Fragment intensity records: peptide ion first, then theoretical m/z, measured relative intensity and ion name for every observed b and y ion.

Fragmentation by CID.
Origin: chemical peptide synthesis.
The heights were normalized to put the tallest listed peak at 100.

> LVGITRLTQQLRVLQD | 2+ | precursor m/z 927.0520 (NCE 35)
(555.835 3) b10^2+
(612.377 3) b11^2+
(630.357 6) y5
(640.414 6) b6
(685.399 3) y11^2+
(690.428 22) b12^2+
(735.923 2) y12^2+
(739.962 4) b13^2+
(743.441 7) y6
(753.498 3) b7
(792.465 2) y13^2+
(796.504 16) b14^2+
(820.976 4) y14^2+
(854.546 7) b8
(860.533 100) b15^2+
(870.510 16) y15^2+
(871.500 19) y7
(982.604 8) b9
(999.558 4) y8
(1100.606 10) y9
(1110.663 5) b10
(1213.690 10) y10
(1223.747 7) b11

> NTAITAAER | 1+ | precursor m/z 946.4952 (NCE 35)
(287.135 31) b3
(304.162 9) y2
(375.199 22) y3
(400.219 30) b4
(446.236 48) y4
(501.267 18) b5
(547.283 51) y5
(572.304 58) b6
(643.341 67) b7
(660.367 42) y6
(731.405 100) y7
(772.384 61) b8
(832.452 71) y8

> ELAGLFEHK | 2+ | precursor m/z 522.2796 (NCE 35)
(243.134 19) b2
(284.172 16) y2
(314.171 5) b3
(337.187 4) y5^2+
(365.698 18) y6^2+
(371.193 4) b4
(401.216 79) y7^2+
(413.214 15) y3
(457.758 28) y8^2+
(484.277 10) b5
(560.283 78) y4
(631.345 4) b6
(673.367 16) y5
(730.388 54) y6
(760.388 6) b7
(801.425 100) y7
(897.446 19) b8

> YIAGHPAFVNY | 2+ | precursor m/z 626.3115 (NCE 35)
(182.081 3) y1
(277.155 24) b2
(296.124 38) y2
(348.192 5) b3
(395.193 16) y3
(429.219 1) b8^2+
(478.753 15) b9^2+
(488.238 5) y9^2+
(535.775 83) b10^2+
(542.272 28) b5
(544.780 4) y10^2+
(710.362 30) b7
(847.410 1) y7
(857.430 41) b8
(904.431 14) y8
(956.499 100) b9
(975.468 79) y9
(1070.542 22) b10
(1088.552 2) y10

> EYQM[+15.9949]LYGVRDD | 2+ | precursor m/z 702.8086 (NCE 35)
(249.072 3) y2
(405.173 90) y3
(421.172 1) b3
(492.726 1) y8^2+
(504.241 12) y4
(556.756 27) y9^2+
(561.263 100) y5
(568.207 3) b4
(578.776 8) b9^2+
(636.290 11) b10^2+
(638.287 3) y10^2+
(681.291 16) b5
(724.326 54) y6
(837.410 18) y7
(844.355 20) b6
(901.376 4) b7
(984.445 16) y8
(1000.444 34) b8
(1112.504 5) y9
(1156.546 3) b9

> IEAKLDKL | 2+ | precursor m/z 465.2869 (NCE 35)
(243.134 18) b2
(260.197 18) y2
(344.224 18) y6^2+
(375.224 18) y3
(399.740 100) b7^2+
(408.745 91) y7^2+
(442.266 36) b4
(488.308 18) y4
(616.403 9) y5
(670.377 27) b6
(687.440 55) y6
(798.472 27) b7

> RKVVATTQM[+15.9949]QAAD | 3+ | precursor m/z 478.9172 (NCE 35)
(205.082 7) y2
(276.119 1) y3
(404.178 1) y4
(442.769 4) b8^2+
(516.287 4) b9^2+
(580.316 6) b10^2+
(615.835 36) b11^2+
(651.353 100) b12^2+

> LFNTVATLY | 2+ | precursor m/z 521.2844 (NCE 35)
(182.081 22) y1
(295.165 29) y2
(375.203 2) b3
(396.213 34) y3
(467.250 100) y4
(476.250 3) b4
(575.319 97) b5
(646.356 52) b6
(667.366 1) y6
(747.404 10) b7
(860.488 29) b8
(928.477 2) y8

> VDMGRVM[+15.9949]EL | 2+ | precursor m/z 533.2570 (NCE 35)
(215.103 20) b2
(261.145 9) y2
(280.136 1) b5^2+
(346.143 7) b3
(360.689 7) y6^2+
(403.165 9) b4
(408.180 15) y3
(426.209 86) y7^2+
(467.710 100) b8^2+
(483.723 12) y8^2+
(507.248 28) y4
(559.266 14) b5
(658.334 18) b6
(663.349 5) y5
(720.371 45) y6
(805.370 53) b7
(851.411 60) y7
(934.412 11) b8
(966.438 12) y8

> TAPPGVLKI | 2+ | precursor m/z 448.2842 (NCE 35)
(173.092 6) b2
(362.242 100) y7^2+
(382.737 7) b8^2+
(626.424 2) y6
(723.476 21) y7
(764.466 1) b8

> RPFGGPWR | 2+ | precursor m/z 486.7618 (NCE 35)
(175.119 22) y1
(254.161 15) b2
(258.140 1) y4^2+
(306.666 2) b6^2+
(399.706 5) b7^2+
(401.230 5) b3
(408.711 29) y7^2+
(458.251 47) y3
(515.273 25) y4
(572.294 14) y5
(612.325 5) b6
(719.362 21) y6
(798.405 49) b7
(816.415 100) y7

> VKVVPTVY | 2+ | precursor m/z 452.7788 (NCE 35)
(182.081 27) y1
(228.171 4) b2
(262.184 2) b5^2+
(281.150 4) y2
(327.239 4) b3
(362.242 10) b7^2+
(382.197 2) y3
(403.245 1) y7^2+
(426.307 91) b4
(479.250 100) y4
(523.360 2) b5
(578.318 3) y5
(624.408 5) b6
(677.387 5) y6
(723.476 53) b7

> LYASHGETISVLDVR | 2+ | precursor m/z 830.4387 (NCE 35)
(274.187 55) y2
(277.155 3) b2
(348.192 2) b3
(389.214 7) y3
(435.224 1) b4
(502.298 9) y4
(516.290 2) y9^2+
(530.259 1) b10^2+
(544.801 2) y10^2+
(572.283 21) b5
(601.367 9) y5
(613.330 39) y11^2+
(629.304 9) b6
(656.846 34) y12^2+
(688.399 35) y6
(692.365 50) y13^2+
(693.849 4) b13^2+
(743.383 1) b14^2+
(758.347 24) b7
(773.897 17) y14^2+
(801.483 17) y7
(859.394 7) b8
(902.531 35) y8
(972.479 19) b9
(1031.573 21) y9
(1059.510 4) b10
(1088.595 100) y10
(1158.579 9) b11
(1225.654 19) y11
(1271.663 11) b12
(1312.686 7) y12
(1383.723 7) y13
(1386.690 93) b13
(1485.758 6) b14